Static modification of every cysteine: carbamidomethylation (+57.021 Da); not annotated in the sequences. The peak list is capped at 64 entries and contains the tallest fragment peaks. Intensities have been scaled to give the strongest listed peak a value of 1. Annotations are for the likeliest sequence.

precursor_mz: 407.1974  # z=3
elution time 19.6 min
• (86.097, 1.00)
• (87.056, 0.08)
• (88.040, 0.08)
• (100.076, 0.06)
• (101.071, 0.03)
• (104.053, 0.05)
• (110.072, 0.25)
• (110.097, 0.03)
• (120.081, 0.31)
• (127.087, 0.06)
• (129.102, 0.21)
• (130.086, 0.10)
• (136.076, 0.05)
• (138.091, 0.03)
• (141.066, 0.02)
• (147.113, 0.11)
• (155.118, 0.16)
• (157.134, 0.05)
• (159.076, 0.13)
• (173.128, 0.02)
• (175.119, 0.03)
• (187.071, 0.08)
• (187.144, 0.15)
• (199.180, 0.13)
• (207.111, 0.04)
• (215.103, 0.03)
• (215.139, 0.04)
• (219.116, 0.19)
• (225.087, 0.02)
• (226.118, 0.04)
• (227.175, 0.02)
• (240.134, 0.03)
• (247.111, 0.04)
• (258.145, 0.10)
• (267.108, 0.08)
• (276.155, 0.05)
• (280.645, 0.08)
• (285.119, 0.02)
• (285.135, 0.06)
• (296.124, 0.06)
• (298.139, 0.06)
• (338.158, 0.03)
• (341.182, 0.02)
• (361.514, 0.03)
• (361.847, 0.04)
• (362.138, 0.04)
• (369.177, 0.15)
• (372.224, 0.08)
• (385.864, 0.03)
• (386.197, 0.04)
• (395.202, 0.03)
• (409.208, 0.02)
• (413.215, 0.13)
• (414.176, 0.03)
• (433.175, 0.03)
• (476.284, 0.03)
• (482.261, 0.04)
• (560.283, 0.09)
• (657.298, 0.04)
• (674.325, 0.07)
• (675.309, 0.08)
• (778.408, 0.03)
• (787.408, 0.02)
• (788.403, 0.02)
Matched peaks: {"147.113": "y1", "276.155": "y2", "413.215": "y3", "207.111": "y3^2", "560.283": "y4", "280.645": "y4^2", "674.325": "y5", "787.408": "y6", "247.111": "b2", "362.138": "b3", "433.175": "b4", "129.102": "y1-H2O", "130.086": "y1-NH3", "258.145": "y2-H2O", "395.202": "y3-H2O", "657.298": "y5-NH3", "298.139": "b3-CH4SO", "369.177": "b4-CH4SO", "482.261": "b5-CH4SO", "219.116": "a2", "385.864": "p-CH4SO^3", "159.076": "internal DA-CO", "187.071": "internal DA", "215.103": "internal VD", "267.108": "internal HE", "285.135": "internal FH", "414.176": "internal FHE", "86.097": "immonium L/I", "87.056": "immonium N", "88.040": "immonium D", "104.053": "immonium M", "110.072": "immonium H", "120.081": "immonium F", "386.197": "p-CH4SO^3 M+1"}
Call: M[Oxidation]VDALNFHEK
ID confidence: near certain, 99%
Lower-ranked matches: n/a
Mass error: +0.1 ppm
Matched intensity: 72%
Bond coverage: 8 of 9
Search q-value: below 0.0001
From protein: Thioredoxin peroxidase (VSAL_I2441, B6EK71)
Position in protein: 157-166
Taxon: Aliivibrio salmonicida

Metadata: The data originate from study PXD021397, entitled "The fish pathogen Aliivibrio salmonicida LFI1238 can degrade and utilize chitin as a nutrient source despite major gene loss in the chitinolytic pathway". Taxonomy: Aliivibrio salmonicida LFI1238. Recorded for this sample: strain: LFI1238; medium: minimal medium with 1% beta-chitin as sole carbon source; time: mid-exponential phase. Digestion was done with trypsin. Mass spectrometer: Q Exactive. Fragmentation method: HCD.